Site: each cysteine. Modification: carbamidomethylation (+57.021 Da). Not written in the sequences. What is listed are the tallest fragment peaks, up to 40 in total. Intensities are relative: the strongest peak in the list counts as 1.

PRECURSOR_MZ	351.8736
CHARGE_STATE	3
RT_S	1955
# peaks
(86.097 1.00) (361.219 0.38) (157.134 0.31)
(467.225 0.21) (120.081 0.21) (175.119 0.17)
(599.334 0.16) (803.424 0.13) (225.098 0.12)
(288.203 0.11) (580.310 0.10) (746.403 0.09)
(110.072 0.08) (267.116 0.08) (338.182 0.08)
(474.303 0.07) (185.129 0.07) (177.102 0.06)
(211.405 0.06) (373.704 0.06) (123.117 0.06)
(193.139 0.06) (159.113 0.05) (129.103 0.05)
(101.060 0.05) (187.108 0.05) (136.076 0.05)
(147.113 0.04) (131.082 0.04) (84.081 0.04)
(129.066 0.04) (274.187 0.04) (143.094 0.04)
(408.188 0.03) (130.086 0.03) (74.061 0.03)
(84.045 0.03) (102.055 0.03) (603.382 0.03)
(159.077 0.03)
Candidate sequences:
1. SHIELLSVR 99%
Modified residues: none
Error: +1.1 ppm
Share of listed intensity explained: 56%
Cleavages seen: 7 of 8
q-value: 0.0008
Protein's organism: Cupriavidus necator
Neutral mass: 1052.599 Da
Order taken from the database: S1-H2
Peak labels:
84.045,E-H2O immonium
86.097,L/I immonium
102.055,E immonium
110.072,H immonium
159.113,internal SV-CO
175.119,y1
187.108,internal SV
225.098,b2
274.187,y2
338.182,b3
361.219,y3
467.225,b4
474.303,y4
580.310,b5

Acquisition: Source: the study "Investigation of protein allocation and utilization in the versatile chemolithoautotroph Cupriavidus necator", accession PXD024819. Taxonomy: Cupriavidus necator H16. Digestion enzyme: trypsin. Acquisition details: instrument Q Exactive HF, fragmentation HCD.